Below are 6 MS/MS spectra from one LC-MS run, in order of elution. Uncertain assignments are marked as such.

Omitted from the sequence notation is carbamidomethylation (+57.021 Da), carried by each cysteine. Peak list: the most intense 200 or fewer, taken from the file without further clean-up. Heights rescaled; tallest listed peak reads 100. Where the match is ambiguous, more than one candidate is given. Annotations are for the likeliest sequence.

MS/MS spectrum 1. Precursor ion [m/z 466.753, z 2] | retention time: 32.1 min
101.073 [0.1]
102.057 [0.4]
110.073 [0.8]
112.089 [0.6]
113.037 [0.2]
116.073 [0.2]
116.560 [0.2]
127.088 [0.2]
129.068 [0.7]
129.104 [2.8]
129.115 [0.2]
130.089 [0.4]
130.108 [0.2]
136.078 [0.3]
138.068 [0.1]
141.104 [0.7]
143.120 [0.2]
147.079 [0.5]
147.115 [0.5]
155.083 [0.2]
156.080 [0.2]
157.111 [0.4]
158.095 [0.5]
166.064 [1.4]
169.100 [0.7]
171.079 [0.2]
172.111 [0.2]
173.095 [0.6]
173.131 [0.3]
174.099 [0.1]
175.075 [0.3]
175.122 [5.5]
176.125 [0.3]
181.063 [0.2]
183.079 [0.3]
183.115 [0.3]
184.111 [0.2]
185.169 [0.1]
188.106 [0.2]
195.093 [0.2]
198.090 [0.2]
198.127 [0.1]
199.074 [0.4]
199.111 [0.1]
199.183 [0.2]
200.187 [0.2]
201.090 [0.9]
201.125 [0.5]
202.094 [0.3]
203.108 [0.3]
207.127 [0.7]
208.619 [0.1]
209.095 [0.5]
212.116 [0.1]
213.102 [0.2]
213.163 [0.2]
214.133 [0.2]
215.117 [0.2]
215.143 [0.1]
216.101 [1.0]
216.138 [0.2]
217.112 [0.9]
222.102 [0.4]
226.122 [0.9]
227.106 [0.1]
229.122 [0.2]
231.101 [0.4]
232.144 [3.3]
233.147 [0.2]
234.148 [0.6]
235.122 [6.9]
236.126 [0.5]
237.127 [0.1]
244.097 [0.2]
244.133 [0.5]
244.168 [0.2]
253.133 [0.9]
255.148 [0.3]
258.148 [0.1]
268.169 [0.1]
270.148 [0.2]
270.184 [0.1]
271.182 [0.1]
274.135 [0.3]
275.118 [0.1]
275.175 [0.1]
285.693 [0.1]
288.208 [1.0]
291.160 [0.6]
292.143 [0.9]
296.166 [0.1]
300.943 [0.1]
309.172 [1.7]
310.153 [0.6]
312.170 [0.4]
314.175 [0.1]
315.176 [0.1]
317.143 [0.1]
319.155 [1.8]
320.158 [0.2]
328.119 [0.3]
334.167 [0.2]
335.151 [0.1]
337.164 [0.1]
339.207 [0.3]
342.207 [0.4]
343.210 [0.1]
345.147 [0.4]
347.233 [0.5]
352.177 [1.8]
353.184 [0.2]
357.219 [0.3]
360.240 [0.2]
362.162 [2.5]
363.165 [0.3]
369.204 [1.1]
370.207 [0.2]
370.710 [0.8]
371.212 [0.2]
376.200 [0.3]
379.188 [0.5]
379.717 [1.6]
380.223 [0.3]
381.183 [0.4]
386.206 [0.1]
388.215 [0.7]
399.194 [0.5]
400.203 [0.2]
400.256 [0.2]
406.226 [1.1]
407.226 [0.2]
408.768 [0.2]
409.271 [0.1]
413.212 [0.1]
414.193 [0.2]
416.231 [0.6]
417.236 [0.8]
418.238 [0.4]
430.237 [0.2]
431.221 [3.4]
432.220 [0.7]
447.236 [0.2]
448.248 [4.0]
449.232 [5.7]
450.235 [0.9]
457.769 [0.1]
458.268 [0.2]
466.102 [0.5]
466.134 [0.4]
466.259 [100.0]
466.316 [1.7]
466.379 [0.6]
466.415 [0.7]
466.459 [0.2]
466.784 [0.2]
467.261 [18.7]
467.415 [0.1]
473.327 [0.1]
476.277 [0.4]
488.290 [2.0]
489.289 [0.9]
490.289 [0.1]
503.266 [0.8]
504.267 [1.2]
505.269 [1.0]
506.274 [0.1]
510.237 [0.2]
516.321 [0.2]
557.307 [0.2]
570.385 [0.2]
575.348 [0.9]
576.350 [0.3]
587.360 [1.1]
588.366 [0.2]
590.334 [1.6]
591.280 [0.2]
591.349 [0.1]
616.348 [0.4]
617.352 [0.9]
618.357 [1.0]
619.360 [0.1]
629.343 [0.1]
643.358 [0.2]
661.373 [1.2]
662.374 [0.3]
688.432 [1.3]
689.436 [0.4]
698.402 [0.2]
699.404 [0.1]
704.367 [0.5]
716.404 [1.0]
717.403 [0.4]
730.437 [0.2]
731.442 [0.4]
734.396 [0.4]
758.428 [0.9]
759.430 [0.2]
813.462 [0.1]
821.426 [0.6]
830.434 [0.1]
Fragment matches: Imm-E 102.057, Imm-R-NH3 112.089, Imm-R 129.115, y1-H2O 157.111, y1-NH3 158.095, y1 175.122, y1 iso1 176.125, a2 188.106, b2-H2O 198.090, b2-NH3 199.074, b2 216.101, y2-NH3 271.182, y2 288.208, b3-NH3 328.119, b3 345.147, y4 488.290, y4 iso1 489.289, y4 iso2 490.289, y5 587.360, y5 iso1 588.366, y6 716.404, y6 iso1 717.403
Proposed sequence: TNEVAELR selected as M+1, more likely than not
Precursor neutral mass: 931.491 Da (M+1 peak)

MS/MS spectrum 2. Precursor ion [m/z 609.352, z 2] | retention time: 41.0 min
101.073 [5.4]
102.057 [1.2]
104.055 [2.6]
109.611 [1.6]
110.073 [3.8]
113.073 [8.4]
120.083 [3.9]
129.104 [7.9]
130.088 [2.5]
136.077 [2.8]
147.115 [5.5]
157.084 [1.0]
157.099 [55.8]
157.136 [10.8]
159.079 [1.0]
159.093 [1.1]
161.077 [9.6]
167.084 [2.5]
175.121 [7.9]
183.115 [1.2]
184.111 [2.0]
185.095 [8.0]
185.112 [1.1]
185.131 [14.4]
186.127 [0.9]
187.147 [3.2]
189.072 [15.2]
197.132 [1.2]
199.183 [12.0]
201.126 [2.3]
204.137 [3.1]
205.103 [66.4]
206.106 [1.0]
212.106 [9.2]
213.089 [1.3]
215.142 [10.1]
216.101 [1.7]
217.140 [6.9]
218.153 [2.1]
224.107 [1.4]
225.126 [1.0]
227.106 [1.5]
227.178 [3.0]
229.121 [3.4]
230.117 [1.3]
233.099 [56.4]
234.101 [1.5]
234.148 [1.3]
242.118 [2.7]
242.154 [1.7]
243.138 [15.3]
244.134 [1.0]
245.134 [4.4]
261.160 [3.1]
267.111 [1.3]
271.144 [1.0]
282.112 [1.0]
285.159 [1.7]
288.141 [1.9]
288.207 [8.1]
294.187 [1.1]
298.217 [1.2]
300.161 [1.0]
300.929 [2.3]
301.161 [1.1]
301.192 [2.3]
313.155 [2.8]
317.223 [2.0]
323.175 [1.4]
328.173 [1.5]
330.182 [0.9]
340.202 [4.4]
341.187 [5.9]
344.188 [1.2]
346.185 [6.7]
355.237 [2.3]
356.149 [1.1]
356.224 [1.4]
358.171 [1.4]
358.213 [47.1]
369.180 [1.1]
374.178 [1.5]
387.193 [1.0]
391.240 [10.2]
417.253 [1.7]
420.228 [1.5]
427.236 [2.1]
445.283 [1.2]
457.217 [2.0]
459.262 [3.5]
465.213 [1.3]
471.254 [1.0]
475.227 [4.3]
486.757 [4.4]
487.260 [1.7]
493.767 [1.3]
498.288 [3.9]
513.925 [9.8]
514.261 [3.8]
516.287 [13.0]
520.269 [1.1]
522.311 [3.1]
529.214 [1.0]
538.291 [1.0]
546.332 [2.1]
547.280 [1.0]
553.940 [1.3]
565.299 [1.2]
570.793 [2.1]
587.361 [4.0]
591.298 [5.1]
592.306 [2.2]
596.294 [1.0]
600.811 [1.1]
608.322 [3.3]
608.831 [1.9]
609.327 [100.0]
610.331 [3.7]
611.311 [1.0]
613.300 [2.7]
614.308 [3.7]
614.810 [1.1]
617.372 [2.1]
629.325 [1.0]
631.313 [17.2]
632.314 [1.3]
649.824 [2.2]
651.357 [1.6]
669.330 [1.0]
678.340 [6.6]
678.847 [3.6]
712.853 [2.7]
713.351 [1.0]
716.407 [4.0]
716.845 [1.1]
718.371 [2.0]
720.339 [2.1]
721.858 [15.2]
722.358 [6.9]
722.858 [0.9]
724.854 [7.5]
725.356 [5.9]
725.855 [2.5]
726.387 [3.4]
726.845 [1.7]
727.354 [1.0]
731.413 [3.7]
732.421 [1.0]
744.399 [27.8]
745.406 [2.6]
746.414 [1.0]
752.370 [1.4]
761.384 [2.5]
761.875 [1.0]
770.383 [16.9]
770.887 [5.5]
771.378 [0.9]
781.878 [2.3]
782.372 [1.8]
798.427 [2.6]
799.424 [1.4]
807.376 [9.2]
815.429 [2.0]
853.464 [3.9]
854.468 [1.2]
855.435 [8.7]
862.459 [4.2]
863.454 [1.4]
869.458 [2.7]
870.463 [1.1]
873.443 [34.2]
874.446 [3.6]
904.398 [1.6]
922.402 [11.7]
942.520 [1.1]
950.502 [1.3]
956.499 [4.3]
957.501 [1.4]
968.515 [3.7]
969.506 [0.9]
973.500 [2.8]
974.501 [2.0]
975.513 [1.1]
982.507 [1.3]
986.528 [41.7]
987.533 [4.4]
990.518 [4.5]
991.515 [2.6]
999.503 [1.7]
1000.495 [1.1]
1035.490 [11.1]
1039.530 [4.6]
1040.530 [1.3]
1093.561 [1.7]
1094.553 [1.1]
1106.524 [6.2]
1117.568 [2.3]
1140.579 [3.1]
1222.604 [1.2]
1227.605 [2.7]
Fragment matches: Imm-Q 101.073, Imm-M 104.055, y1-H2O 129.104, y1-NH3 130.088, y1 147.115, y2-H2O 186.127, a2 199.183, y2 204.137, b2 227.178, y3 317.223, b3 355.237, y4 445.283, y9-H2O++ 486.757, y9-H2O++ iso1 487.260, y5 546.332, y6 617.372, y7 731.413, y7 iso1 732.421, y8 862.459, y9-NH3 973.500, y9-NH3 iso1 974.501, y9 990.518, y9 iso1 991.515
Proposed sequence: IIQMNATQLGK selected as M+1, highly likely
Intensity explained: 7% | Bond coverage: 9 of 10 | Precursor neutral mass: 1216.689 Da (M+1 peak) | Stretches of unproven order: none

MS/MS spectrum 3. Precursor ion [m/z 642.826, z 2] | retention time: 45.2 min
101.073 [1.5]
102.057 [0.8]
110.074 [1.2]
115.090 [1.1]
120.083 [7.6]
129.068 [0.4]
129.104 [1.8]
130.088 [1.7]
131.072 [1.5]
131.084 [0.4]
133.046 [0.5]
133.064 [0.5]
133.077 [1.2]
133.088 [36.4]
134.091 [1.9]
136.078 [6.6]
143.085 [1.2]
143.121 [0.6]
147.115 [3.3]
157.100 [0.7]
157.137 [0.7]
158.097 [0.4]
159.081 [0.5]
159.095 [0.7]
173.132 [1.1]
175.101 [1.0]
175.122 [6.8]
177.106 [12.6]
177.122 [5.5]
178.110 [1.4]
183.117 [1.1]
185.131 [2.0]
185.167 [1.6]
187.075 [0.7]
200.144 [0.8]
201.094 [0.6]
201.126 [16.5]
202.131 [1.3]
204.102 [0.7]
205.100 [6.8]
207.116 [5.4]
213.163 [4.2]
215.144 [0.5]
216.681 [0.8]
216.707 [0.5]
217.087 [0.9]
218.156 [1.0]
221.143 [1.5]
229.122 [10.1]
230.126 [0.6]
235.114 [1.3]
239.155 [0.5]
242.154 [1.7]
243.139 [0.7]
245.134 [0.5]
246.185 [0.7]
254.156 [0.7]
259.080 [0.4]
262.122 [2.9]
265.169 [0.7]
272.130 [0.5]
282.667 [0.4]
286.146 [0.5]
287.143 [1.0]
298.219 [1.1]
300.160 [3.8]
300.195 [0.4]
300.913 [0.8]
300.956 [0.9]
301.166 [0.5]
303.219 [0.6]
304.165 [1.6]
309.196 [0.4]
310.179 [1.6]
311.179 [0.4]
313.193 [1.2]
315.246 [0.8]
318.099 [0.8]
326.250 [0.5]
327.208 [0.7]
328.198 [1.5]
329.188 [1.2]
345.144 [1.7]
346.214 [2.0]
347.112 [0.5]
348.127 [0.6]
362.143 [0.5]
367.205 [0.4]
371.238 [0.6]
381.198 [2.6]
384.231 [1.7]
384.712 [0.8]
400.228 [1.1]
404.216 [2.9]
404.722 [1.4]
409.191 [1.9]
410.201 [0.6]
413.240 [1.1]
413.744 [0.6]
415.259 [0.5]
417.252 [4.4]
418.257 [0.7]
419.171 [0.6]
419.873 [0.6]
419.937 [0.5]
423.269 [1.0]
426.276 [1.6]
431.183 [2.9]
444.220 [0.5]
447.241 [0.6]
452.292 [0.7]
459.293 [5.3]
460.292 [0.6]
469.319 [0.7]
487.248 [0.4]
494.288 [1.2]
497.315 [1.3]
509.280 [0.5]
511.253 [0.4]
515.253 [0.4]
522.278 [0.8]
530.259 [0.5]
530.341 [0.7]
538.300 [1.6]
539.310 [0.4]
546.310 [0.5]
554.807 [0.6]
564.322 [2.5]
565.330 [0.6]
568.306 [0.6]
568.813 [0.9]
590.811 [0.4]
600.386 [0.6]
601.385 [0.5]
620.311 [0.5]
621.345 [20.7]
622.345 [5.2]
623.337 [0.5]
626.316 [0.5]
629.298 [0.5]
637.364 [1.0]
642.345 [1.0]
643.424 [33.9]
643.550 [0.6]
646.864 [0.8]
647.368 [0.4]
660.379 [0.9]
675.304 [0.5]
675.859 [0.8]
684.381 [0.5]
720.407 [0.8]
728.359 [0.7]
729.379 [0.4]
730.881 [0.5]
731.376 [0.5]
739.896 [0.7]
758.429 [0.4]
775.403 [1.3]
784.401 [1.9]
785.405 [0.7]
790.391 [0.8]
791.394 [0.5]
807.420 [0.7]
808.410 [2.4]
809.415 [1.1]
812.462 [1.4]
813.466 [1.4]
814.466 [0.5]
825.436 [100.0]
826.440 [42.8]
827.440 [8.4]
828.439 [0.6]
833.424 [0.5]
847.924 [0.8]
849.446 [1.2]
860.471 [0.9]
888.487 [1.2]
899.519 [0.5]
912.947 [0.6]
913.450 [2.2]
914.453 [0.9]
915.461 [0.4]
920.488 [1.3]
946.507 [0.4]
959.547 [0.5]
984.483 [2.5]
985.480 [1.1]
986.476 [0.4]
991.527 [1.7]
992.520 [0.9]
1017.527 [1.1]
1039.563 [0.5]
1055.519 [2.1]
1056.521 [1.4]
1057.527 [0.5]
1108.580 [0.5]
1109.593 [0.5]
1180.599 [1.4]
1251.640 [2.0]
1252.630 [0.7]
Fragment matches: Imm-E 102.057, y1-H2O 129.104, y1-NH3 130.088, Imm-Y 136.078, y1 147.115, a2 201.126, a2 iso1 202.131, b2 229.122, b2 iso1 230.126, b3 300.160, y2 310.179, y2 iso1 311.179, y3 423.269, y4 538.300, y5 637.364, y6-CH4SO 720.407, y6 784.401, y6 iso1 785.405, y7-CH4SO 849.446, y7 913.450, y7 iso1 914.453, y7 iso2 915.461, y8-CH4SO 920.488, y8 984.483, y8 iso1 985.480, y8 iso2 986.476, y9-CH4SO 991.527, y9 1055.519, y9 iso1 1056.521, y9 iso2 1057.527
Proposed sequence: DLAAEM(+15.99)VDLYK selected as M+1, highly likely
Intensity explained: 14% | Bond coverage: 9 of 10 | Precursor neutral mass: 1283.637 Da (M+1 peak) | Stretches of unproven order: D1-L2

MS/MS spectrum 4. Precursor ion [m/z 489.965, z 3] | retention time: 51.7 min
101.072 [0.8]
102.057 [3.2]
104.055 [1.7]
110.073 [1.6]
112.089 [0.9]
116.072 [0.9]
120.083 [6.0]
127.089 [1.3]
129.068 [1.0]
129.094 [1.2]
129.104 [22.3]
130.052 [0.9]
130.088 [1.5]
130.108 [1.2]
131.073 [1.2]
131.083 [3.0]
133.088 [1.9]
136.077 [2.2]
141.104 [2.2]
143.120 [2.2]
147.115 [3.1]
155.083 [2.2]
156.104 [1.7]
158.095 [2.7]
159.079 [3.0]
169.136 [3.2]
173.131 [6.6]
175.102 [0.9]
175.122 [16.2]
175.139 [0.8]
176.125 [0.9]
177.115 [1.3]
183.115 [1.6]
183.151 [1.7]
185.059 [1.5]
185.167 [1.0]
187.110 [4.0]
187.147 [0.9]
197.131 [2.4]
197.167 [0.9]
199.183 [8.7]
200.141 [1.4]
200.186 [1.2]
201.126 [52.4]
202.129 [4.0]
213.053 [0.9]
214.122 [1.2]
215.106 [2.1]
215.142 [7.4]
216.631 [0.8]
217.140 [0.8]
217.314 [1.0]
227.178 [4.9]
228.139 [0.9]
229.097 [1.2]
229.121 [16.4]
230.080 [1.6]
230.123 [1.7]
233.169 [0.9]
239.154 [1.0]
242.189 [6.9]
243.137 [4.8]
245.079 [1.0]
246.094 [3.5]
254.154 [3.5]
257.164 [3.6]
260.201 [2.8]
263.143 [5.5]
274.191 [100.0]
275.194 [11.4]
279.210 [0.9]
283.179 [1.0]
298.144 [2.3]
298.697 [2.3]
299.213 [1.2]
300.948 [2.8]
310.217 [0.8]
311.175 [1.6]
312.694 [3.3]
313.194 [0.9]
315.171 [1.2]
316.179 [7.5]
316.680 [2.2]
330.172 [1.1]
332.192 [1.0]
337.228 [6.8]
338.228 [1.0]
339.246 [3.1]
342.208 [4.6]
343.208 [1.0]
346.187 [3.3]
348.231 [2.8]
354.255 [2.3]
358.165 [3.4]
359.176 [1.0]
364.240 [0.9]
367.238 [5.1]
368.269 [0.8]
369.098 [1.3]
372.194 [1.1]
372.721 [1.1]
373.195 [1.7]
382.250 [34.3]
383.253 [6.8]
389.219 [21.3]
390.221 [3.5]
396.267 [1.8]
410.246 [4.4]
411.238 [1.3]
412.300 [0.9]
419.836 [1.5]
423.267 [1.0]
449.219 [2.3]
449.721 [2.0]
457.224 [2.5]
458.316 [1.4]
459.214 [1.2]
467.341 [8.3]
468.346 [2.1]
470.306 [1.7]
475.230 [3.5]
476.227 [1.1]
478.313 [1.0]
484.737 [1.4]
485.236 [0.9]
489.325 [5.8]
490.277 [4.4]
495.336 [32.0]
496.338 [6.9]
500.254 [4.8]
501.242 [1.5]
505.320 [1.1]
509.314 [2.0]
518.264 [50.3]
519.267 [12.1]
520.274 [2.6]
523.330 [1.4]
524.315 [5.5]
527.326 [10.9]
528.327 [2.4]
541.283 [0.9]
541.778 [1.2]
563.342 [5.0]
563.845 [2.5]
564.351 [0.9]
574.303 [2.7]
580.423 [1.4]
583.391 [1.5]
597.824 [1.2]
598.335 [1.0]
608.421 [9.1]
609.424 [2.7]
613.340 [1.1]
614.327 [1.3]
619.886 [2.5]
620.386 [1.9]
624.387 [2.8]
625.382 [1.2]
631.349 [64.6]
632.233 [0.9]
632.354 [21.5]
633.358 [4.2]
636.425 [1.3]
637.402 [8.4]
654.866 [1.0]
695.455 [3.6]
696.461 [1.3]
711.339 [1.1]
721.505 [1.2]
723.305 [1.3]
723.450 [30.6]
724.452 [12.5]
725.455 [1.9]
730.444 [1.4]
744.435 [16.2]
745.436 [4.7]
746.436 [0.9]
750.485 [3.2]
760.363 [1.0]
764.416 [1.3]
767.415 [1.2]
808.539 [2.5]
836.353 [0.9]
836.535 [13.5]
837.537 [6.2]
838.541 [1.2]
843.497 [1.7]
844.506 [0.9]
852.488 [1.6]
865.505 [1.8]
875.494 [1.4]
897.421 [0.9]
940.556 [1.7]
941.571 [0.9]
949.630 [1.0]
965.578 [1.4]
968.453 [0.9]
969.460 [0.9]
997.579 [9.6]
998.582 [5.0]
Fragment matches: Imm-E 102.057, Imm-R-NH3 112.089, GP-CO internal 127.089, GP internal 155.083, y1-NH3 158.095, PV-CO internal 169.136, y1 175.122, y1 iso1 176.125, DV-CO internal 187.110, PV internal 197.131, II-CO internal 199.183, II-CO internal iso1 200.186, a2 201.126, a2 iso1 202.129, DV internal 215.106, LE-CO internal 215.142, II internal 227.178, b2 229.121, b2 iso1 230.123, IK internal 242.189, LE internal 243.137, ED internal 245.079, GPV internal 254.154, y2-NH3 257.164, y2 274.191, y2 iso1 275.194, KGP internal 283.179, IKG internal 299.213, PVI internal 310.217, b6++ 312.694, b6++ iso1 313.194, y5++ 316.179, y5++ iso1 316.680, b3 342.208, b3 iso1 343.208, LED internal 358.165, GPVI internal 367.238, y3-NH3 372.194, y6++ 372.721, KGPV internal 382.250, KGPV internal iso1 383.253, y3 389.219, y3 iso1 390.221, IKGP internal 396.267, IIKG internal 412.300, b4 470.306, y4-H2O 500.254, y4-NH3 501.242, b5-H2O 509.314, y4 518.264, y4 iso1 519.267, y4 iso2 520.274, b5 527.326, b5 iso1 528.327, y10++ 563.342, y10++ iso1 563.845, y10++ iso2 564.351, y5-H2O 613.340, y5-NH3 614.327, y11++ 619.886, y11++ iso1 620.386, y5 631.349, y5 iso1 632.354, y5 iso2 633.358, a7 695.455, a7 iso1 696.461, b7 723.450, b7 iso1 724.452, b7 iso2 725.455, y6 744.435, y6 iso1 745.436, y6 iso2 746.436, a8 808.539, b8 836.535, b8 iso1 837.537, b8 iso2 838.541, y7 843.497, y7 iso1 844.506, y8 940.556, b9 949.630, y9 997.579, y9 iso1 998.582
Proposed sequence: DIIKGPVILEDVR selected as M+1, almost certain
Intensity explained: 70% | Bond coverage: 11 of 12 | Precursor neutral mass: 1466.873 Da (M+1 peak) | Stretches of unproven order: D1-I2

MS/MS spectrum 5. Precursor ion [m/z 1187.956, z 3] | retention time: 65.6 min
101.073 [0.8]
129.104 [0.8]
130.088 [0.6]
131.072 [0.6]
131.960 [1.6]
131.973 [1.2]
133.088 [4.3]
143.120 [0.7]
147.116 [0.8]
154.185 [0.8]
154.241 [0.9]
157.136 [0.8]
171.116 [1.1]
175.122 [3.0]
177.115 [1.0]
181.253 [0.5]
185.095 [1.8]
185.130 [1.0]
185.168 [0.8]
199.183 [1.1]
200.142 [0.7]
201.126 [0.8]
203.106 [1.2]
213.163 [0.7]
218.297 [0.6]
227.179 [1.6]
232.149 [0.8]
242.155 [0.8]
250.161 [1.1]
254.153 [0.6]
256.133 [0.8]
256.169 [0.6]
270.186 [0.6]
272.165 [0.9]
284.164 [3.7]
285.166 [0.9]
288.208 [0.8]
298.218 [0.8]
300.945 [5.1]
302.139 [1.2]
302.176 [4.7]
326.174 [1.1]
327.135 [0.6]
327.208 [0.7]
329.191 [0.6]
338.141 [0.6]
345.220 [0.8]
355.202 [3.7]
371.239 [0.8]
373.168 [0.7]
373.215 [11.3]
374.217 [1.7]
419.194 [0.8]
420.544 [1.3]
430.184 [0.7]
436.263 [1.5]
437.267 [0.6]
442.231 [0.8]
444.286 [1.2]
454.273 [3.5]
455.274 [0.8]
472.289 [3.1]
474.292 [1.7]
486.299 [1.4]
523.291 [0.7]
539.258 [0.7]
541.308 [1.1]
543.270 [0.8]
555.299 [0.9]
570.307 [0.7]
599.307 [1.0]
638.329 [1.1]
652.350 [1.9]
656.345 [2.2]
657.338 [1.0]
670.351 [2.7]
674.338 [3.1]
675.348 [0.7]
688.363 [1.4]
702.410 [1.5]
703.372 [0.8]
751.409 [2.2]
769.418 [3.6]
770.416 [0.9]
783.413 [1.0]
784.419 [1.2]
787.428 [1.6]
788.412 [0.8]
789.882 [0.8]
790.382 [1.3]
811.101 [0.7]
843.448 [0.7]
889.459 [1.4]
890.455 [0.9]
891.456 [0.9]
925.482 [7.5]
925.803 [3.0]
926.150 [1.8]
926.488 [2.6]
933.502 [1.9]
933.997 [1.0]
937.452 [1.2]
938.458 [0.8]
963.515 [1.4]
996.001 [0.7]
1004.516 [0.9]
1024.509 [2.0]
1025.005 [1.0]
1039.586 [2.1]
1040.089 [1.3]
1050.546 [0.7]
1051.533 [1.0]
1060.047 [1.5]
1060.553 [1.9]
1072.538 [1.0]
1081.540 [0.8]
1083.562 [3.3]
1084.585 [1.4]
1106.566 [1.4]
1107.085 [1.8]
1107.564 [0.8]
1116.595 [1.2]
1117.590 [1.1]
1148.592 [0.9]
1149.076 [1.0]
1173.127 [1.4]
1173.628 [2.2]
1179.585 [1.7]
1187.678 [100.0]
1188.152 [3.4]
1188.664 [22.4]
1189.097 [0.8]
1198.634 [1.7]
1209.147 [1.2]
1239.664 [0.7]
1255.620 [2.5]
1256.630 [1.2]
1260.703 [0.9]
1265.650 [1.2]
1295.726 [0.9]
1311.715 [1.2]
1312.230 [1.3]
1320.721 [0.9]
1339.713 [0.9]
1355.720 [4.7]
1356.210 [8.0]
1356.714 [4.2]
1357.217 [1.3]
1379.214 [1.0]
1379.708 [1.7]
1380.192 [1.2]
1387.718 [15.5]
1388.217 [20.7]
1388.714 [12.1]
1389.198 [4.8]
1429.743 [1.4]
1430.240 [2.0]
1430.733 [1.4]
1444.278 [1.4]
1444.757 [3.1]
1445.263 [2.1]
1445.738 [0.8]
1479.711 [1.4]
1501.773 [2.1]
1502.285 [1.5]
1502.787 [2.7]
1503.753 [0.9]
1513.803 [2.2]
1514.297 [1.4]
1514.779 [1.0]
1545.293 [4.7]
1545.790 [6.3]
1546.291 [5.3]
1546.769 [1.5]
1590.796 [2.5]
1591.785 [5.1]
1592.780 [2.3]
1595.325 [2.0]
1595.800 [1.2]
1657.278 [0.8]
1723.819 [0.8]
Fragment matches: Imm-Q 101.073, y1 175.122, b2-H2O 185.095, b2 203.106, TVA-H2O internal 254.153, GTP internal 256.133, VAV internal 270.186, TVA internal 272.165, b3-H2O 284.164, b3-H2O iso1 285.166, ALI internal 298.218, VSD internal 302.139, b3 302.176, DLP internal 326.174, a4 345.220, b4-H2O 355.202, b4 373.215, b4 iso1 374.217, y3 419.194, a5 444.286, b5-H2O 454.273, b5-H2O iso1 455.274, b5 472.289, b6-H2O 541.308, b7-H2O 656.345, b7 674.338, b8-H2O 769.418, b8-H2O iso1 770.416, b8 787.428, y15++ 789.882, y15++ iso1 790.382, y8 925.482, y8 iso1 926.488, y18-H2O++ 937.452, y10 1083.562, b23-NH3++ 1173.127, b23-NH3++ iso1 1173.628, y12 1255.620, y12 iso1 1256.630, y14 1479.711, b30++ 1514.779
Proposed sequence: TTVAVSDLPMN(+0.98)ALIQIEAIVSHGDGTPPQAIEDR selected as M+2, more likely than not; TTVAVSDLPMNALIQIEAIVSHGDGTPPQAIEDR selected as M+3, less likely; TTVAVSDLPMNALIQ(+0.98)IEAIVSHGDGTPPQAIEDR selected as M+2, less likely
Precursor neutral mass: 3560.846 Da (M+2 peak)

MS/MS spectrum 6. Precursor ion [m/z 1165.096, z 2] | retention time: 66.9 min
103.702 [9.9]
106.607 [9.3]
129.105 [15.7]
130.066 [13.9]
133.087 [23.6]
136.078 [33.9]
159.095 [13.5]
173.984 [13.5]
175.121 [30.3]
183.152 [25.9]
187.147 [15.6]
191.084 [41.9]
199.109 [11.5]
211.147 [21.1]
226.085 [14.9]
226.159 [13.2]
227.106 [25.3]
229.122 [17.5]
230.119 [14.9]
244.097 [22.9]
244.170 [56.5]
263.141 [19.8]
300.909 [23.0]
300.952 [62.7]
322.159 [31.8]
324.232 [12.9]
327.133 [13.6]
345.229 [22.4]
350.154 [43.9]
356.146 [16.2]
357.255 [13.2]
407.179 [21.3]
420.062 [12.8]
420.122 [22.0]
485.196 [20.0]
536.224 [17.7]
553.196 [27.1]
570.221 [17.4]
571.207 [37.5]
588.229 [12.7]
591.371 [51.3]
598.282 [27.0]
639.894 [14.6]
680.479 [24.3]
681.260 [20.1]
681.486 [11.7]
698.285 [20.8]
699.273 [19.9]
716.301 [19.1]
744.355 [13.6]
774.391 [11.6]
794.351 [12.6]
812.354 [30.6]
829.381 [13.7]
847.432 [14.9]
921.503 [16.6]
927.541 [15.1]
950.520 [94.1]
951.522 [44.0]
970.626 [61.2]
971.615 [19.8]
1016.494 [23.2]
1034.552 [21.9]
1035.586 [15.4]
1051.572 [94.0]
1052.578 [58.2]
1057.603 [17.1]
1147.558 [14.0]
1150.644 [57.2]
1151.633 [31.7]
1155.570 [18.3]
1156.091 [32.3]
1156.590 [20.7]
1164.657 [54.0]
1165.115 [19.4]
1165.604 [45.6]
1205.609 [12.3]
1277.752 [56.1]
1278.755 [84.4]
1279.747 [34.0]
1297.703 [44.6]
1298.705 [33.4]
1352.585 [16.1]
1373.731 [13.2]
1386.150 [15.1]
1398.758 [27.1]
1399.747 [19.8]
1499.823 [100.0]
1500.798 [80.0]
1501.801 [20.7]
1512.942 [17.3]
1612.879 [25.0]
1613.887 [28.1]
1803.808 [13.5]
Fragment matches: y1 175.121, b2-H2O 226.085, b2 244.097, y3 345.229, b5-H2O 570.221, b5-NH3 571.207, b5 588.229, y5 591.371, b6-H2O 698.285, b6-NH3 699.273, b6 716.301, b7-NH3 812.354, b7 829.381, y16++ 921.503, y8 950.520, y8 iso1 951.522, y9-NH3 1034.552, y9 1051.572, y9 iso1 1052.578, y10 1150.644, precursor-H2O++ 1155.570, precursor-NH3++ 1156.091, precursor-NH3++ iso1 1156.590, y11 1297.703, y11 iso1 1298.705, y12 1398.758, y13 1499.823, y14 1612.879, y14 iso1 1613.887
Proposed sequence: QDENTQITTFVTPFDFVGIR selected as M+1, almost certain
Intensity explained: 39% | Bond coverage: 13 of 19 | Precursor neutral mass: 2328.177 Da (M+1 peak) | Stretches of unproven order: Q1-D2, E3-N4, P13-D15, F16-V17, G18-I19

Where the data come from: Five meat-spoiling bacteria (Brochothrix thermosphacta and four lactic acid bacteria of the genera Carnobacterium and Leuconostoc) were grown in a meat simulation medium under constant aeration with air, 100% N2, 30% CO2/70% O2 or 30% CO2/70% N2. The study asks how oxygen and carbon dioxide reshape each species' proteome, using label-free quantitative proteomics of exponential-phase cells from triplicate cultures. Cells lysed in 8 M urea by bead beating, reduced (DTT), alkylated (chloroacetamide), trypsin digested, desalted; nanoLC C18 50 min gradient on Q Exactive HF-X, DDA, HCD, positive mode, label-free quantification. Experimental condition: material: bacterial cells; medium: meat simulation medium; time: exponential growth phase. The sample was digested using trypsin. The mass spectrometer used was Q Exactive HF-X, with HCD as the fragmentation method.